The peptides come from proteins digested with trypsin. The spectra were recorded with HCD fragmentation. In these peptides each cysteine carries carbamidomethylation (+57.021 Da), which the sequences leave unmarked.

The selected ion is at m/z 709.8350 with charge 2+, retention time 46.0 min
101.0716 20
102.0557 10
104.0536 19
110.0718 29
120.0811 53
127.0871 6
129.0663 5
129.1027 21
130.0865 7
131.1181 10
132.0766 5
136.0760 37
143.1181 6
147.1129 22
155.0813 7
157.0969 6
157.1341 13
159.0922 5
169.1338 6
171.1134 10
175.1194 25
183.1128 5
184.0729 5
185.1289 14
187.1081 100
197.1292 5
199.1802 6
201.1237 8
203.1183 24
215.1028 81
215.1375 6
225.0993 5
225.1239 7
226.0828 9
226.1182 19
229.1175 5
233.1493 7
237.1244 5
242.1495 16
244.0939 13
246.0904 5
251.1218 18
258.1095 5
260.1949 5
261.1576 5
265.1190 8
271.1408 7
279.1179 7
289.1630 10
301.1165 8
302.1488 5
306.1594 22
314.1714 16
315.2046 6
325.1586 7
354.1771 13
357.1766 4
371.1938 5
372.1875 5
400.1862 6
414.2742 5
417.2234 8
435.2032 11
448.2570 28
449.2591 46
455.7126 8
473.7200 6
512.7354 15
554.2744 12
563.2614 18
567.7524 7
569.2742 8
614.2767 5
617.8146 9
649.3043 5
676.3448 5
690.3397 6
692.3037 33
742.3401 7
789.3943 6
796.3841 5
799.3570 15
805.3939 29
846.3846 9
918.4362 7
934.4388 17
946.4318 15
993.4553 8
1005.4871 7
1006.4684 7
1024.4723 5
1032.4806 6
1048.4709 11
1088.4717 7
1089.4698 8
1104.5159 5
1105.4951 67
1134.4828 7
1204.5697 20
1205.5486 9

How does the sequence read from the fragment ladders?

Precursor: m/z 709.8350; charge: 2+; neutral mass: 1417.655 Da.

With water plus a proton (19.018) as the starting point, the y ladder from the C-terminus reads:
y1 175.1194: +156.1016 = R
y2 306.1594: +131.0400 = M
y3 435.2032: +129.0438 = E
y4 563.2614: +128.0582 = Q
y5 692.3037: +129.0423 = E
y6 805.3939: +113.0902 = L/I
y7 934.4388: +129.0449 = E
y8 1048.4709: +114.0321 = N
y9 1105.4951: +57.0242 = G
y10 1204.5697: +99.0746 = V
From the final y ion to the whole peptide (MH+): 214.09 = tentatively D + V, order unknown

b ladder, starting at 1.007 for a proton, read from the N-terminus:
b2 215.1028: +214.0955 = tentatively D + V, order unknown
b3 314.1714: +99.0686 = V
b4 371.1938: +57.0224 = G
b6 614.2767: +243.0829 = tentatively D + Q, or E + N, or G + W, order unknown

Reading, N- to C-terminus: [214.0955]VGNELEQEMR (unresolved stretches are given as masses). L is written for L/I.

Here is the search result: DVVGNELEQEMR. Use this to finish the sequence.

Gap 214.0955 -> DV (214.095)
Whole peptide: calculated 1417.651 Da, measured 1417.655.

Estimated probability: 99%
Assignments:
ion	m/z
imm Q	101.0716
imm E	102.0557
imm M	104.0536
y1	175.1194
a2	187.1081
b2	215.1028
internal VGN	271.1408
internal GNE	301.1165
y2	306.1594
b3	314.1714
internal NEL	357.1766
b4	371.1938
internal VGNE	400.1862
y3	435.2032
y4	563.2614
b6	614.2767
y5	692.3037
y6	805.3939
y7	934.4388
y8	1048.4709
y9-NH3	1088.4717
y9-NH3 isotope	1089.4698
y9	1105.4951
y10	1204.5697